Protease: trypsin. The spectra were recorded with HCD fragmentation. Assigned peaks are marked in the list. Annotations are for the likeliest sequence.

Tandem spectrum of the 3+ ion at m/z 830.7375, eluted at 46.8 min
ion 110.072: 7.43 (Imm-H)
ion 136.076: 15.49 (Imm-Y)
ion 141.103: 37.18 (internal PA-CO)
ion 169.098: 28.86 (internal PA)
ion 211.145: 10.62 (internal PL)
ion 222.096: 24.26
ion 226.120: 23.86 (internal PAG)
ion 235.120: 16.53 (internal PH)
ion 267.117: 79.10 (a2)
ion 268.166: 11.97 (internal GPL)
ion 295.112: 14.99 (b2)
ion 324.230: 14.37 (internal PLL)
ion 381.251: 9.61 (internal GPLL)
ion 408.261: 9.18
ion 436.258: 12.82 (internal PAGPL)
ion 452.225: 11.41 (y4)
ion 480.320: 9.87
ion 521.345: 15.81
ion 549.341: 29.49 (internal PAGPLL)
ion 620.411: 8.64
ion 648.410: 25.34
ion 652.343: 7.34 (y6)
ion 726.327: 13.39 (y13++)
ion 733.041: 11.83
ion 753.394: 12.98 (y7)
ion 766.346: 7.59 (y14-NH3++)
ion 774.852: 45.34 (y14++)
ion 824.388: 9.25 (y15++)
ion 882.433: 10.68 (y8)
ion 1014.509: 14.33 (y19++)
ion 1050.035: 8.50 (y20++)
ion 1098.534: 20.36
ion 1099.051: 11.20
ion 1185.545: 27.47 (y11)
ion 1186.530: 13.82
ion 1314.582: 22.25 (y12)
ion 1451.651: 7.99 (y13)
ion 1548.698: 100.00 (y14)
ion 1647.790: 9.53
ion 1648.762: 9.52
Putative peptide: MYPAGPLLVPHESSEETTVGGYR, probability 99%
PTMs: none
Molecular formula: C110H168N28O36S
Calculated monoisotopic mass: 2489.1897 Da
Precursor error: +0.4 ppm
Share of listed intensity explained: 78%
Cleavages seen: 12 of 22
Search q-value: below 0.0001
Measured neutral mass: 2489.191 Da